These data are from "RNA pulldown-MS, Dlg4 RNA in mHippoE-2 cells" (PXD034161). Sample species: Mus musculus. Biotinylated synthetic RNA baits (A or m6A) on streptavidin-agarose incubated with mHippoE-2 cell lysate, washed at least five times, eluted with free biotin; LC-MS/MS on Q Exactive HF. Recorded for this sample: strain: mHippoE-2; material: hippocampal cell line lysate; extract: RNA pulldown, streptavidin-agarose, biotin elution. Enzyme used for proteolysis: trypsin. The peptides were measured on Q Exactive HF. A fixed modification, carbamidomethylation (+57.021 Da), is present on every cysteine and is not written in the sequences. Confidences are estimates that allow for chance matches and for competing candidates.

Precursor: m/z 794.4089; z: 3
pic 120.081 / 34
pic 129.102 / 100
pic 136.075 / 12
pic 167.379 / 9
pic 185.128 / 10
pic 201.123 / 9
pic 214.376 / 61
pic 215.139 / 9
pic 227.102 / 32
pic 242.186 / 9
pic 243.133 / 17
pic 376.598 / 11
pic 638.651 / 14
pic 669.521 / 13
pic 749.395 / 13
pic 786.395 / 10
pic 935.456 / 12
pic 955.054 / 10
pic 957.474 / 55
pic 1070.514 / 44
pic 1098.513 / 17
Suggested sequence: KLPEPLFTNDKYADFIEANR, 90%
Mods: none
Chemical formula: C109H165N27O33
Monoisotopic mass: 2380.2063 Da
Precursor error: -0.6 ppm
Intensity explained: 39%
Bond coverage: 5 of 19
Order taken from the database: K1-L2, P3-E4, P5-K11, A13-D14, F15-R20
Peak identities:
pic 120.081 / 34 = imm(F)
pic 129.102 / 100 = n/a
pic 136.075 / 12 = imm(Y)
pic 167.379 / 9 = n/a
pic 185.128 / 10 = n/a
pic 201.123 / 9 = n/a
pic 214.376 / 61 = n/a
pic 215.139 / 9 = n/a
pic 227.102 / 32 = n/a
pic 242.186 / 9 = b(2)
pic 243.133 / 17 = n/a
pic 376.598 / 11 = n/a
pic 638.651 / 14 = n/a
pic 669.521 / 13 = n/a
pic 749.395 / 13 = y(6)
pic 786.395 / 10 = n/a
pic 935.456 / 12 = y(8)
pic 955.054 / 10 = n/a
pic 957.474 / 55 = y(16)^2
pic 1070.514 / 44 = y(18)^2
pic 1098.513 / 17 = y(9)